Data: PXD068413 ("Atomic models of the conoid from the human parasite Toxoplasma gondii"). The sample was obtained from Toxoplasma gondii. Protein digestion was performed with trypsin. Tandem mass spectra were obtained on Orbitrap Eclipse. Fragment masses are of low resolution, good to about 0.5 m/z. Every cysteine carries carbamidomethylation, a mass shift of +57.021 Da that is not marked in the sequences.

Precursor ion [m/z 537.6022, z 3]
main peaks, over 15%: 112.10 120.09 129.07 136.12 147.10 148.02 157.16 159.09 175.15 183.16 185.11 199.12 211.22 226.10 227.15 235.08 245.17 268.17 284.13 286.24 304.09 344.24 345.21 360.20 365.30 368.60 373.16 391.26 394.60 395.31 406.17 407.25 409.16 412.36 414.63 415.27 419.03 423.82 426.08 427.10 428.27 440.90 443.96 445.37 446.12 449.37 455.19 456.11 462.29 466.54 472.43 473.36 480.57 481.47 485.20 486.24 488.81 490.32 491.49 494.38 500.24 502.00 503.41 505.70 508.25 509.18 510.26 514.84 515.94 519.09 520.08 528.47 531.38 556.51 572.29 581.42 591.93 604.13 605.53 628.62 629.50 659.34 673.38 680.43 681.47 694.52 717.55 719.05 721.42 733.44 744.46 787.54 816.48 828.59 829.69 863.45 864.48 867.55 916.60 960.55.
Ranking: {"LPPSLPFDATSM[Oxidation]YR": 0.99}
PTMs: oxidation on M12 | Chemical formula: C73H111N17O22S | Calculated monoisotopic mass: 1609.7810 Da | Precursor mass error: +2.3 ppm | Share of listed intensity explained: 19% | Protein match: Microtubule associated protein SPM1 (SPM1, S8F1Y1) | Stretches of unproven order: L1-P2, P3-S4, L5-P6, F7-D8, M12-Y13
Annotation: immonium F (120.09), immonium Y (136.12), y1-H2O (157.16), y1 (175.15), a2 (183.16), b2 (211.22), b4 (395.31), y3 (485.20), b5-H2O (490.32), y4 (572.29), b6 (605.53), y5 (673.38), b13++ (719.05), y6 (744.46), b8 (867.55)